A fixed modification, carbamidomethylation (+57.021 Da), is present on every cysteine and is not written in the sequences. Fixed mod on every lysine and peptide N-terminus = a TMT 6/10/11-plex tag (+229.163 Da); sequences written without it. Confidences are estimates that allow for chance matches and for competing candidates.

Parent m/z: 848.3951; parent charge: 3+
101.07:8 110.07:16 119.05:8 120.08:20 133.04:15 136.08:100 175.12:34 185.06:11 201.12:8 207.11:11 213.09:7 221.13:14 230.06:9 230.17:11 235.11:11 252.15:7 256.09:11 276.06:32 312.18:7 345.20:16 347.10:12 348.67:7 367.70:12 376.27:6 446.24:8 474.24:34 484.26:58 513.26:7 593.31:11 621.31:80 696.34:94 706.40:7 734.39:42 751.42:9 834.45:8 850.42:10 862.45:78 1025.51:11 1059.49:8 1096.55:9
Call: DEFLQYACDITFDPDTAHR (confidence 0.99)
Molecular formula: C109[13C]4H164N27[15N]O37S | Precursor mass error: -0.1 ppm | Intensity explained: 87% | Taxon: Mus musculus | Order taken from the database: C8-I10, T11-D13, P14-D15, T16-A17
Peaks accounted for:
ion	m/z
Y immonium	136.08
y6	696.34
b3	621.31
b5	862.45
y4	484.26
b4	734.39
y1	175.12
b2	474.24
int. CD	276.06
F immonium	120.08
b1	345.20
H immonium	110.07
C(cam) immonium	133.04
int. ACD	347.10
intact tag	230.17
b6	1025.51
int. YA-CO	207.11
int. YA	235.11
a3	593.31
b7	1096.55
Q immonium	101.07
y9	1059.49
a5	834.45
a2	446.24
a4	706.40
int. DP	213.09
y2	312.18
y6++	348.67

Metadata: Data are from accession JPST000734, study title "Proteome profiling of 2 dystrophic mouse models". The sample was taken from Mus musculus. Sample conditions: strain: C57BL/6 background; material: tibialis anterior muscle; health: mixed: healthy and Duchenne muscular dystrophy models; time: 16 weeks of age; multiplexed genotypes: wild type, mdx, mdx52 (3 mice each); fraction: IEF fraction 09. The protein sample was treated with trypsin for digestion. The measurements used Q Exactive as the mass spectrometer and HCD for fragmentation.